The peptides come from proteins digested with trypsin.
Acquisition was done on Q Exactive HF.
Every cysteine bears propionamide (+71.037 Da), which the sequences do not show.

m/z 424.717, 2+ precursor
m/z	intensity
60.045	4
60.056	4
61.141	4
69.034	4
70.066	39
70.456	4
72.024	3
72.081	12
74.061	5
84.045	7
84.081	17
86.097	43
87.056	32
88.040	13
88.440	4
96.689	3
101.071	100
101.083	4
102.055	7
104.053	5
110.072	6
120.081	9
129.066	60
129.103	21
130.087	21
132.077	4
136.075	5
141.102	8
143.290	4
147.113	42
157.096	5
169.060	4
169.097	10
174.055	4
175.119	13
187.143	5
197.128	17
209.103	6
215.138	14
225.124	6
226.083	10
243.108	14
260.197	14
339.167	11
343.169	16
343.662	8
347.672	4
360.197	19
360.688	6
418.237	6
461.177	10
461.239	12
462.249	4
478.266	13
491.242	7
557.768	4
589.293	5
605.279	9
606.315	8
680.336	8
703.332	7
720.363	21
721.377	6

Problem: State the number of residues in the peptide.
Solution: Number of residues: 7.

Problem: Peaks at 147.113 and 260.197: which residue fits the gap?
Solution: A gap of 113.084 fits leucine or isoleucine (L/I), residue mass 113.084.

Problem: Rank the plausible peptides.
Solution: GANQW[Dioxidation]IK
Confidence in the match: very likely

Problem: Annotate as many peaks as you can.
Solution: 84.045 imm Q-NH3; 84.081 imm K-NH3; 86.097 imm L/I; 87.056 imm N; 101.071 a(2); 129.066 b(2); 129.103 y(1)-H2O; 130.087 y(1)-NH3; 147.113 y(1); 226.083 b(3)-NH3; 243.108 b(3); 260.197 y(2); 360.688 y(5)^2+; 461.177 int(NQW[Dioxidation]); 461.239 y(3)-NH3; 478.266 y(3); 589.293 y(4)-NH3; 720.363 y(5)

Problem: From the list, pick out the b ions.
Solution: b2 and b3.

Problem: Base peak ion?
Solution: m/z: 101.071 | Ion: a(2) | Description: the first 2 residues (GA), charge 1+, minus CO

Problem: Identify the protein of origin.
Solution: Pyruvate dehydrogenase E1 component subunit alpha, somatic form, mitochondrial (PDHA1, A7MB35), residues 379 to 385; the same sequence is also encoded elsewhere (other genes: 1).

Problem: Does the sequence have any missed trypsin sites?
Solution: It has none.